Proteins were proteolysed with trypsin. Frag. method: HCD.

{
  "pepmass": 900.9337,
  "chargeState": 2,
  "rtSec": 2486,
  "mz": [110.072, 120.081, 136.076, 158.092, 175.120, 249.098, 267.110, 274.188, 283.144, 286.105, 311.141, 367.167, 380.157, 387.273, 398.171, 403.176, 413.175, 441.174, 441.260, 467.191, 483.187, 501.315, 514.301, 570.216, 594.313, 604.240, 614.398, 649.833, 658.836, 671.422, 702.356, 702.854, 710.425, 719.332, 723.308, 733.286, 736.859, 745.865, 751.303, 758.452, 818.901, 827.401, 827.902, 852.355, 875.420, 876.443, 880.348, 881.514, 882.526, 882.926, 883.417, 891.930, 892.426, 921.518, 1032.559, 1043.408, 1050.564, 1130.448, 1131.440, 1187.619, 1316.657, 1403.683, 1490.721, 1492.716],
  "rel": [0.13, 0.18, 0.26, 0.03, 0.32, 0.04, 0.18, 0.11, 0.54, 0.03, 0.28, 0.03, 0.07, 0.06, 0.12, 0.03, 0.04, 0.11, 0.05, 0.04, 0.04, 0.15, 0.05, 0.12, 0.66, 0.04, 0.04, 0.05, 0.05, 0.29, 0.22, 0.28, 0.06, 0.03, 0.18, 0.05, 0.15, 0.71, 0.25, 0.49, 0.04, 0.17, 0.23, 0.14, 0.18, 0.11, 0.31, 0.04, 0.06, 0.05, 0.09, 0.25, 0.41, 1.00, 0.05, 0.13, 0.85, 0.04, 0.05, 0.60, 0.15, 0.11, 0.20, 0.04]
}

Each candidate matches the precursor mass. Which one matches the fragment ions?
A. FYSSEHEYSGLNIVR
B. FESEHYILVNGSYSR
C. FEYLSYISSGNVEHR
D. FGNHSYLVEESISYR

(A)

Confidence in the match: confident, 99%
Ions assigned: y1+ +R at 175.120, y2+ +V at 274.188, y3+ +I at 387.273, y4+ +N at 501.315, y5+ +L at 614.398, y6+ +G at 671.422, y7+ +S at 758.452, y8+ +Y at 921.518, y9+ +E at 1050.564, y10+ +H at 1187.619, y10++ at 594.313, y11+ +E at 1316.657, y11++ at 658.836, y12+ +S at 1403.683, y12++ at 702.356, y13+ +S at 1490.721, y13++ at 745.865, y14++ +Y at 827.401, b2+ +FY at 311.141, b3+ +S at 398.171, b6+ +SEH at 751.303, b7+ +E at 880.348, b8+ +Y at 1043.408, b9+ +S at 1130.448, y1-NH3+ at 158.092, y9-H2O+ at 1032.559, y11-H2O++ at 649.833, y13-H2O++ at 736.859, b3-H2O+ at 380.157, b4-H2O+ at 467.191, b6-H2O+ at 733.286, a2+ at 283.144, a6+ at 723.308, a7+ at 852.355, prec-H2O++ at 891.930, prec-NH3++ at 892.426, internal EH-H2O at 249.098, internal EH at 267.110, internal SSEH at 441.174, internal SEHE at 483.187, imm. H at 110.072, imm. F at 120.081, imm. Y at 136.076, y12++ isotope at 702.854, y14++ isotope at 827.902